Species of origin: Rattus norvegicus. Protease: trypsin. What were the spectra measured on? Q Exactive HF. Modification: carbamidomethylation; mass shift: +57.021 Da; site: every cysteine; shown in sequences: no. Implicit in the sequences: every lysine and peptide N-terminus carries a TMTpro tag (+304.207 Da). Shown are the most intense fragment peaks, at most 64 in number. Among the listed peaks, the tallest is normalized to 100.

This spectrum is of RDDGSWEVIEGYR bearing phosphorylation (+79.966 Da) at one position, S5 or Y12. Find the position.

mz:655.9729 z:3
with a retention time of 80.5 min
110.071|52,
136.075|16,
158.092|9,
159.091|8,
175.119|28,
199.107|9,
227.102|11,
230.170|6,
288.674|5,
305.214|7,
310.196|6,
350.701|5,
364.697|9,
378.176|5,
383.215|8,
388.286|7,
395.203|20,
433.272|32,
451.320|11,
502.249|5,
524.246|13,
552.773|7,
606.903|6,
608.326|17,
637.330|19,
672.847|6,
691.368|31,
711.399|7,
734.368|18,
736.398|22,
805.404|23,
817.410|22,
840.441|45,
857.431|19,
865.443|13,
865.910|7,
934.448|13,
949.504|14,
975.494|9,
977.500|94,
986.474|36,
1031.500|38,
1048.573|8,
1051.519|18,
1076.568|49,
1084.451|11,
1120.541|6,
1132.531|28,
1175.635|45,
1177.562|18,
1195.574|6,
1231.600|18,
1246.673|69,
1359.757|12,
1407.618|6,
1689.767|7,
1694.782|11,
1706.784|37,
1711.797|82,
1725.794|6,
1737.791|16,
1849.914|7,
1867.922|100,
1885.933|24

Ion evidence (y_3 at 395.203, y_5 at 637.330 and y_6 at 736.398) fits S5, not Y12. The site is S5, that is, RDDGS[+79.9663]WEVIEGYR.

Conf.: almost certain, 99%
Annotated peaks:
- b_3, 691.368
- y_1, 175.119
- b_7-98, 1132.531
- y_6, 736.398
- b_5-98, 817.410
- y_3, 395.203
- y_5, 637.330
- b_8-98, 1231.600
- y_8, 1051.519
- y_10-98, 1177.562
- imm Y, 136.075
- y_7, 865.443
- y_4, 524.246
- b_6-17, 1084.451
- y_1-17, 158.092
- imm W, 159.091
- intact tag, 305.214
- y_9-98, 1120.541
- y_12-98, 1407.618
- b_9-98(2+), 672.847
- b_2(2+), 288.674
- b_6-98(2+), 502.249
- y_3-17, 378.176